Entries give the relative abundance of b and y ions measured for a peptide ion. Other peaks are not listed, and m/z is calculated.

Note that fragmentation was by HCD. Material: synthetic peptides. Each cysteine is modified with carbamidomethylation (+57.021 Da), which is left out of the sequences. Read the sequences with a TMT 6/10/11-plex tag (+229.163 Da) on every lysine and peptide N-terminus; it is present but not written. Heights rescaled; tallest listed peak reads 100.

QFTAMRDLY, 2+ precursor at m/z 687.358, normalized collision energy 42
182.081,16 y1
295.165,3 y2
358.229,68 b1
482.765,13 b6++
505.297,41 b2
540.279,30 b7++
566.293,8 y4
606.345,84 b3
677.382,100 b4
697.334,9 y5
768.371,14 y6
808.422,29 b5
869.419,17 y7
1016.487,29 y8

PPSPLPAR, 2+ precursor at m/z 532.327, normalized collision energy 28
175.119,100 y1
327.223,6 b1
343.209,11 y3
511.308,32 b3
553.346,13 y5
640.378,4 y6
721.445,65 b5
737.430,45 y7
889.534,35 b7

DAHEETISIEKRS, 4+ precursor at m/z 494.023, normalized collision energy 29
277.150,78 b3++
310.208,33 y3++
341.672,67 b4++
345.197,44 b1
406.193,56 b5++
416.234,33 b2
431.271,11 y5++
456.717,22 b6++
474.787,78 y6++
519.953,11 y11+++
531.329,44 y7++
543.632,44 y12+++
553.293,44 b3
581.853,100 y8++
646.375,100 y9++
710.896,78 y10++

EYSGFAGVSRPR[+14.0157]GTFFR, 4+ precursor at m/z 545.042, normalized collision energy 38
175.119,36 y1
322.187,3 y2
350.870,1 y8+++
359.213,30 b1
379.881,3 y9+++
412.904,2 y10+++
431.911,7 y11+++
447.751,16 y7++
455.590,16 y12+++
469.256,3 y3
504.613,7 y13+++
517.614,4 b12+++
522.276,24 b2
523.620,6 y14+++
525.801,2 y8++
552.630,7 y15+++
569.317,12 y9++
570.303,8 y4
606.985,17 y16+++
609.308,18 b3
618.852,3 y10++
627.325,9 y5
642.333,3 b10++
647.362,17 y11++
666.330,100 b4
668.349,17 b16+++
682.881,12 y12++
756.415,2 y13++
784.926,3 y14++
813.398,23 b5
828.442,4 y15++
884.435,3 b6
909.974,5 y16++
941.457,5 b7

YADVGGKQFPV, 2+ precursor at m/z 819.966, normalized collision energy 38
215.139,37 y2
362.207,4 y3
393.234,35 b1
464.271,15 b2
575.337,30 b7++
579.298,100 b3
639.366,89 b8++
678.366,20 b4
712.901,74 b9++
735.387,8 b5
792.409,6 b6
847.524,6 y5
904.545,7 y6
961.567,18 y7
1060.635,20 y8
1175.662,9 y9
1246.699,8 y10

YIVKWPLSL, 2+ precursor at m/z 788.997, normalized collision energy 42
132.102,2 y1
219.134,8 y2
332.218,2 y3
393.234,100 b1
429.271,10 y4
481.826,82 b4++
506.318,73 b2
574.865,42 b5++
605.386,43 b3
615.350,3 y5
679.934,7 b7++
723.450,2 b8++
962.644,9 b4
972.608,5 y6
1071.676,3 y7
1148.723,1 b5
1184.760,2 y8

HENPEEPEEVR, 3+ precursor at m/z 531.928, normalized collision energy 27
175.119,5 y1
248.639,4 b2++
274.187,16 y2
305.661,77 b3++
315.166,65 y5++
354.187,24 b4++
367.229,14 b1
379.688,1 y6++
403.230,7 y3
418.709,92 b5++
483.230,77 b6++
492.735,75 y8++
496.272,16 b2
531.756,3 b7++
532.273,74 y4
549.757,2 y9++
596.278,1 b8++
610.315,79 b3
629.325,100 y5
660.799,2 b9++
758.368,37 y6
836.410,5 b5
887.411,7 y7
965.453,11 b6
984.463,9 y8

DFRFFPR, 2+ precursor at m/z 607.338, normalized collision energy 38
175.119,15 y1
272.172,9 y2
345.197,23 b1
361.708,1 y5++
398.221,3 b4++
419.240,5 y3
435.243,100 y6++
471.755,4 b5++
492.266,3 b2
520.282,6 b6++
566.309,12 y4
648.367,3 b3
869.478,6 y6
942.503,2 b5

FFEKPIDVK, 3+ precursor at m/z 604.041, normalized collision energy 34
376.276,33 y1
377.239,32 b1
400.758,4 y5++
475.344,100 y2
505.807,92 b4++
524.307,10 b2
554.334,7 b5++
579.387,47 y6++
590.371,23 y3
610.876,19 b6++
643.908,13 y7++
653.350,20 b3
668.389,96 b7++
703.455,4 y4
717.442,29 y8++
800.508,34 y5
1010.608,2 b4

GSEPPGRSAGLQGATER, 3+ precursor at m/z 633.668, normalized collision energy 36
175.119,25 y1
287.192,2 b1
374.224,5 b2
455.751,11 b7++
499.267,2 b8++
503.266,62 b3
533.268,8 y5
563.296,5 b10++
600.319,6 b4
619.838,8 b11++
650.342,3 y13++
661.326,10 y6
683.867,8 b12++
698.868,100 y14++
712.378,11 b13++
747.897,11 b14++
754.393,3 b6
763.390,2 y15++
774.410,3 y7
798.421,8 b15++
806.906,3 y16++
831.432,10 y8
862.942,25 b16++
902.469,6 y9
989.501,14 y10

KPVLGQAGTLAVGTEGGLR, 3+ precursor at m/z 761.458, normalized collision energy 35
175.119,41 y1
288.203,2 y2
294.218,26 b1++
342.744,10 b2++
345.224,2 y3
392.278,46 b3++
402.246,39 y4
448.820,39 b4++
477.331,36 b5++
531.289,7 y5
541.360,100 b6++
576.879,51 b7++
587.428,55 b1
605.390,66 b8++
632.336,7 y6
655.913,69 b9++
689.358,69 y7
712.456,23 b10++
747.974,27 b11++
783.549,14 b3
788.426,54 y8
797.508,5 b12++
826.019,3 b13++
859.463,70 y9
896.633,12 b4
953.655,14 b5
972.547,36 y10
1073.595,18 y11
1081.713,10 b6
1130.616,55 y12
1152.750,5 b7
1201.654,35 y13
1209.772,3 b8
1310.820,4 b9
1329.712,7 y14
1386.734,27 y15
1499.818,13 y16
1598.886,3 y17
1695.939,25 y18

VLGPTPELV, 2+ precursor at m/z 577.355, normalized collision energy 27
118.086,2 y1
231.170,22 y2
329.239,5 b1
442.323,6 b2
457.266,34 y4
499.344,5 b3
596.397,1 b4
697.445,100 b5
923.540,69 b7
1036.624,4 b8